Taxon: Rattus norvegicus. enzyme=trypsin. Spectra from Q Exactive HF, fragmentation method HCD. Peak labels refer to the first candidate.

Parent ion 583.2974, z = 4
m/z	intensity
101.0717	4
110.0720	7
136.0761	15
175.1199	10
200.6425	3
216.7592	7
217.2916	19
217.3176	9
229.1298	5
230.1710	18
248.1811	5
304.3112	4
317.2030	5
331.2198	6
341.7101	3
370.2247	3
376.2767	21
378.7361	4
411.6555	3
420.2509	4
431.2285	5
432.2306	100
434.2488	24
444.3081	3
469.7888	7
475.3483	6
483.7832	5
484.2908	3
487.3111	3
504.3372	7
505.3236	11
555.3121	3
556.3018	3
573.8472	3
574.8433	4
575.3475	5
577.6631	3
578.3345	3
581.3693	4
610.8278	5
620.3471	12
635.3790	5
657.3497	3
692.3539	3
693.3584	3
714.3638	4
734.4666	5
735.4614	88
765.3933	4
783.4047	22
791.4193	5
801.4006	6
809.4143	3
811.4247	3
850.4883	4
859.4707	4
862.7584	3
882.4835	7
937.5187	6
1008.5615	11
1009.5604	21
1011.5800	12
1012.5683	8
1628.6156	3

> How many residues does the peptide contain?
It has 16 residues.

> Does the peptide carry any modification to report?
Reportable modification: yes; a TMT 6/10/11-plex tag on the N-terminus and a TMT 6/10/11-plex tag on K16.

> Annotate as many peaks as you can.
376.2767 y1, 504.3372 y2, 635.3790 y3, 859.4707 y5, 555.3121 y7^2, 765.3933 y10^2, 331.2198 b1, 657.3497 b4, 714.3638 b5, 801.4006 b6, 487.3111 y2-17, 610.8278 y8-17^2, 101.0717 immonium Q, 110.0720 immonium H, 136.0761 immonium Y, 230.1710 intact tag

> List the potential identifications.
- (tmt)-TPNDGSYEQHISHMQK(tmt), 99%

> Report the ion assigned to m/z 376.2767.
The ion at m/z 376.2767 is y1, corresponding to the last residue (K), charge 1+.

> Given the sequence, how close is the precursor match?
Theoretical m/z 583.2954; mass error +3.4 ppm.

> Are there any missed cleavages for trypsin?
Missed cleavages: none.

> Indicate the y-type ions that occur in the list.
y1, y2, y3, y5, y7 and y10.